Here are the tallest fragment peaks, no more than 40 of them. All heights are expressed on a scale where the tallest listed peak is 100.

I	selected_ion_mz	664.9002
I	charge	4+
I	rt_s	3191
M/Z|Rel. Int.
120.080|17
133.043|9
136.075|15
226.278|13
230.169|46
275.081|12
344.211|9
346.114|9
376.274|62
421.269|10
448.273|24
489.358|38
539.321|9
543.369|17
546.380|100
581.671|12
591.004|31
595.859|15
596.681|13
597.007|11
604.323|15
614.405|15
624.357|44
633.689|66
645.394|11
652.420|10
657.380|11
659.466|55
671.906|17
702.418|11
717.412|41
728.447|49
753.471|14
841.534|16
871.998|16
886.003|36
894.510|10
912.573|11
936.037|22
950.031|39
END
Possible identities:
#1 (+229.16)-LLREEK(+229.16)DELGEQVLGLK(+229.16) 98%
Precursor error: -2.4 ppm | Bond coverage: 7 of 16 | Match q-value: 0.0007 | Protein match: E3 ubiquitin-protein ligase BRE1B (RNF40, O75150) | Taxon: Homo sapiens
Marked peaks:
| m/z | ion |
|---|---|
| 230.169 | tag ion |
| 376.274 | y1 |
| 448.273 | b7+++ |
| 489.358 | y2 |
| 546.380 | y3 |
| 591.004 | b11+++ |
| 633.689 | b12+++ |
| 659.466 | y4 |
| 671.906 | b7++ |
| 886.003 | b11++ |
| 950.031 | b12++ |

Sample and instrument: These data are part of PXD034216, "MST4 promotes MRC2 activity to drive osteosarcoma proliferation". Sample source (organism): Homo sapiens. Sample conditions: strain: SaOS-2; material: osteosarcoma cells; tmt mix: MST4 overexpression and empty vector control, three replicates each. enzyme=trypsin. The peptide ions were fragmented by HCD; the mass spectrometer was Orbitrap Fusion.